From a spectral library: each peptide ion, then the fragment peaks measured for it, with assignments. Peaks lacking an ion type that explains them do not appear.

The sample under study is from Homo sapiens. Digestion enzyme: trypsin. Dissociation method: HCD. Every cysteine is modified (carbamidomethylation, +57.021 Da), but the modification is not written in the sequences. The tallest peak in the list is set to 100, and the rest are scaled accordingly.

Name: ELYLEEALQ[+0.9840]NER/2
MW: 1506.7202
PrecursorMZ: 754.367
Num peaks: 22
175.118 17 y1
215.138 52 a2
225.123 7 b2-H2O
243.133 62 b2
249.159 19 internal LY-CO
277.153 14 internal LY
304.160 8 y2
372.176 8 internal LEE
388.185 20 b3-H2O
406.196 35 b3
418.202 16 y3
501.272 7 b4-H2O
547.245 29 y4
630.313 5 b5-H2O
660.329 32 y5
731.365 49 y6
842.393 7 y7-H2O
860.407 70 y7
971.435 11 y8-H2O
989.449 100 y8
1102.533 58 y9
1265.595 32 y10
Estimated confidence: near certain